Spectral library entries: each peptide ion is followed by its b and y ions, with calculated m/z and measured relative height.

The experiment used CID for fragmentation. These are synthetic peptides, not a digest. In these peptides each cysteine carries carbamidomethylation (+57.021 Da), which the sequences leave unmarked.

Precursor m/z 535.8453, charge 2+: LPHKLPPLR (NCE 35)
1. 175.119 | 3 <y(1)>
2. 211.144 | 2 <b(2)>
3. 288.203 | 1 <y(2)>
4. 295.195 | 1 <b(5)++>
5. 298.200 | 1 <y(5)++>
6. 348.203 | 3 <b(3)>
7. 362.247 | 3 <y(6)++>
8. 385.256 | 1 <y(3)>
9. 392.247 | 8 <b(7)++>
10. 430.777 | 100 <y(7)++>
11. 476.298 | 3 <b(4)>
12. 479.303 | 12 <y(8)++>
13. 482.309 | 14 <y(4)>
14. 589.382 | 5 <b(5)>
15. 595.393 | 14 <y(5)>
16. 686.435 | 1 <b(6)>
17. 723.488 | 5 <y(6)>
18. 783.488 | 1 <b(7)>
19. 860.547 | 6 <y(7)>
20. 896.572 | 2 <b(8)>
21. 957.599 | 2 <y(8)>

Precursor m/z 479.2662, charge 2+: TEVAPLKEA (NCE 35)
1. 219.098 | 3 <y(2)>
2. 231.098 | 71 <b(2)>
3. 279.168 | 3 <y(5)++>
4. 330.166 | 41 <b(3)>
5. 347.193 | 7 <y(3)>
6. 364.221 | 5 <y(7)++>
7. 370.221 | 1 <b(7)++>
8. 401.203 | 45 <b(4)>
9. 428.742 | 1 <y(8)++>
10. 434.742 | 25 <b(8)++>
11. 460.277 | 2 <y(4)>
12. 498.256 | 1 <b(5)>
13. 557.329 | 89 <y(5)>
14. 611.340 | 5 <b(6)>
15. 628.366 | 60 <y(6)>
16. 727.435 | 100 <y(7)>
17. 739.435 | 8 <b(7)>
18. 856.477 | 1 <y(8)>
19. 868.477 | 6 <b(8)>

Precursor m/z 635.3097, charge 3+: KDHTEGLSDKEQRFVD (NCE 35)
1. 191.098 | 1 <b(3)++>
2. 233.113 | 2 <y(2)>
3. 244.129 | 9 <b(2)>
4. 306.143 | 1 <b(5)++>
5. 334.654 | 1 <b(6)++>
6. 381.188 | 6 <b(3)>
7. 391.196 | 7 <b(7)++>
8. 397.196 | 1 <y(6)++>
9. 434.712 | 3 <b(8)++>
10. 461.243 | 37 <y(7)++>
11. 482.236 | 3 <b(4)>
12. 492.225 | 7 <b(9)++>
13. 518.757 | 6 <y(8)++>
14. 536.283 | 11 <y(4)>
15. 556.273 | 8 <b(10)++>
16. 562.273 | 11 <y(9)++>
17. 611.278 | 15 <b(5)>
18. 618.815 | 14 <y(10)++>
19. 620.794 | 14 <b(11)++>
20. 647.325 | 21 <y(11)++>
21. 664.341 | 22 <y(5)>
22. 668.300 | 3 <b(6)>
23. 684.823 | 3 <b(12)++>
24. 711.847 | 13 <y(12)++>
25. 762.370 | 42 <y(13)++>
26. 762.874 | 42 <b(13)++>
27. 781.384 | 10 <b(7)>
28. 793.384 | 35 <y(6)>
29. 830.900 | 95 <y(14)++>
30. 836.408 | 17 <b(14)++>
31. 868.416 | 6 <b(8)>
32. 885.942 | 9 <b(15)++>
33. 888.413 | 100 <y(15)++>
34. 921.479 | 8 <y(7)>
35. 983.443 | 16 <b(9)>
36. 1036.506 | 4 <y(8)>
37. 1111.538 | 2 <b(10)>
38. 1123.538 | 3 <y(9)>
39. 1236.622 | 1 <y(10)>
40. 1240.580 | 1 <b(11)>
41. 1293.643 | 2 <y(11)>
42. 1422.686 | 1 <y(12)>
43. 1523.734 | 1 <y(13)>
44. 1524.740 | 1 <b(13)>

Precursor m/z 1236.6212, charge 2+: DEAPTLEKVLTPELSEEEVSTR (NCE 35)
1. 363.199 | 1 <y(3)>
2. 413.167 | 1 <b(4)>
3. 462.267 | 2 <y(4)>
4. 514.214 | 1 <b(5)>
5. 591.310 | 3 <y(5)>
6. 599.322 | 1 <b(11)++>
7. 627.298 | 3 <b(6)>
8. 638.307 | 1 <y(11)++>
9. 647.848 | 1 <b(12)++>
10. 688.831 | 1 <y(12)++>
11. 712.369 | 1 <b(13)++>
12. 720.352 | 4 <y(6)>
13. 745.373 | 1 <y(13)++>
14. 756.341 | 7 <b(7)>
15. 794.907 | 1 <y(14)++>
16. 812.427 | 1 <b(15)++>
17. 849.395 | 2 <y(7)>
18. 858.954 | 2 <y(15)++>
19. 884.436 | 3 <b(8)>
20. 923.476 | 1 <y(16)++>
21. 936.427 | 7 <y(8)>
22. 941.470 | 1 <b(17)++>
23. 980.018 | 1 <y(17)++>
24. 983.504 | 21 <b(9)>
25. 1005.991 | 1 <b(18)++>
26. 1030.542 | 1 <y(18)++>
27. 1049.511 | 9 <y(9)>
28. 1055.526 | 1 <b(19)++>
29. 1079.068 | 12 <y(19)++>
30. 1096.589 | 19 <b(10)>
31. 1099.042 | 1 <b(20)++>
32. 1114.586 | 24 <y(20)++>
33. 1149.565 | 1 <b(21)++>
34. 1179.108 | 21 <y(21)++>
35. 1197.636 | 21 <b(11)>
36. 1275.606 | 100 <y(11)>
37. 1294.689 | 1 <b(12)>
38. 1376.654 | 49 <y(12)>
39. 1423.731 | 2 <b(13)>
40. 1489.738 | 51 <y(13)>
41. 1536.816 | 1 <b(14)>
42. 1588.807 | 28 <y(14)>
43. 1623.848 | 1 <b(15)>
44. 1716.901 | 14 <y(15)>
45. 1752.890 | 1 <b(16)>
46. 1845.944 | 7 <y(16)>
47. 1881.933 | 1 <b(17)>
48. 1959.028 | 1 <y(17)>

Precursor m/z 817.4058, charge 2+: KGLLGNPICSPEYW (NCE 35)
1. 299.208 | 1 <b(3)>
2. 368.160 | 25 <y(2)>
3. 397.250 | 1 <b(8)++>
4. 412.292 | 7 <b(4)>
5. 469.313 | 4 <b(5)>
6. 477.266 | 6 <b(9)++>
7. 497.203 | 1 <y(3)>
8. 520.781 | 1 <b(10)++>
9. 569.308 | 1 <b(11)++>
10. 583.356 | 28 <b(6)>
11. 594.256 | 60 <y(4)>
12. 633.829 | 29 <b(12)++>
13. 680.409 | 3 <b(7)>
14. 681.288 | 43 <y(5)>
15. 715.361 | 100 <b(13)++>
16. 793.493 | 62 <b(8)>
17. 841.319 | 29 <y(6)>
18. 953.524 | 62 <b(9)>
19. 954.403 | 24 <y(7)>
20. 1040.556 | 93 <b(10)>
21. 1051.455 | 41 <y(8)>
22. 1137.609 | 2 <b(11)>
23. 1165.498 | 2 <y(9)>
24. 1222.520 | 8 <y(10)>
25. 1266.651 | 46 <b(12)>
26. 1335.604 | 2 <y(11)>
27. 1429.714 | 19 <b(13)>
28. 1448.688 | 1 <y(12)>

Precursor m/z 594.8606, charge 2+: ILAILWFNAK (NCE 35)
1. 218.150 | 1 <y(2)>
2. 227.175 | 28 <b(2)>
3. 298.213 | 30 <b(3)>
4. 332.193 | 14 <y(3)>
5. 333.174 | 1 <y(5)++>
6. 389.716 | 1 <y(6)++>
7. 411.297 | 49 <b(4)>
8. 446.258 | 1 <y(7)++>
9. 479.261 | 36 <y(4)>
10. 481.777 | 6 <y(8)++>
11. 524.381 | 51 <b(5)>
12. 538.319 | 3 <y(9)++>
13. 665.341 | 100 <y(5)>
14. 710.460 | 25 <b(6)>
15. 778.425 | 89 <y(6)>
16. 857.528 | 14 <b(7)>
17. 891.509 | 29 <y(7)>
18. 962.546 | 88 <y(8)>
19. 971.571 | 4 <b(8)>
20. 1042.608 | 5 <b(9)>
21. 1075.630 | 4 <y(9)>

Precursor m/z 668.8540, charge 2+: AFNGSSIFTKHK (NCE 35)
1. 219.113 | 2 <b(2)>
2. 284.172 | 7 <y(2)>
3. 333.156 | 2 <b(3)>
4. 387.237 | 1 <y(6)++>
5. 390.177 | 2 <b(4)>
6. 412.267 | 2 <y(3)>
7. 430.753 | 1 <y(7)++>
8. 474.269 | 1 <y(8)++>
9. 477.209 | 2 <b(5)>
10. 502.780 | 5 <y(9)++>
11. 513.314 | 7 <y(4)>
12. 527.272 | 1 <b(10)++>
13. 559.801 | 27 <y(10)++>
14. 564.241 | 2 <b(6)>
15. 595.801 | 9 <b(11)++>
16. 633.336 | 15 <y(11)++>
17. 660.383 | 100 <y(5)>
18. 677.325 | 1 <b(7)>
19. 773.467 | 7 <y(6)>
20. 824.394 | 2 <b(8)>
21. 860.499 | 11 <y(7)>
22. 925.441 | 2 <b(9)>
23. 947.531 | 6 <y(8)>
24. 1004.552 | 10 <y(9)>
25. 1053.536 | 5 <b(10)>
26. 1118.595 | 8 <y(10)>
27. 1190.595 | 2 <b(11)>
28. 1265.664 | 1 <y(11)>

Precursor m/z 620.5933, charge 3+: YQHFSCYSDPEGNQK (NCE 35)
1. 195.111 | 1 <y(3)++>
2. 275.171 | 1 <y(2)>
3. 292.129 | 1 <b(2)>
4. 332.148 | 1 <b(5)++>
5. 336.669 | 36 <y(6)++>
6. 389.214 | 2 <y(3)>
7. 394.183 | 8 <y(7)++>
8. 412.163 | 3 <b(6)++>
9. 429.188 | 2 <b(3)>
10. 437.699 | 4 <y(8)++>
11. 446.236 | 9 <y(4)>
12. 493.695 | 12 <b(7)++>
13. 519.230 | 5 <y(9)++>
14. 537.211 | 12 <b(8)++>
15. 575.278 | 6 <y(5)>
16. 576.257 | 3 <b(4)>
17. 594.724 | 100 <b(9)++>
18. 599.246 | 3 <y(10)++>
19. 642.762 | 2 <y(11)++>
20. 643.251 | 2 <b(10)++>
21. 663.289 | 2 <b(5)>
22. 672.331 | 64 <y(6)>
23. 707.772 | 6 <b(11)++>
24. 716.296 | 1 <y(12)++>
25. 736.283 | 1 <b(12)++>
26. 784.825 | 2 <y(13)++>
27. 787.358 | 19 <y(7)>
28. 793.304 | 4 <b(13)++>
29. 823.319 | 6 <b(6)>
30. 848.855 | 2 <y(14)++>
31. 857.334 | 6 <b(14)++>
32. 874.390 | 17 <y(8)>
33. 986.383 | 4 <b(7)>
34. 1037.453 | 3 <y(9)>
35. 1073.415 | 4 <b(8)>
36. 1188.442 | 17 <b(9)>
37. 1197.484 | 1 <y(10)>
38. 1284.516 | 1 <y(11)>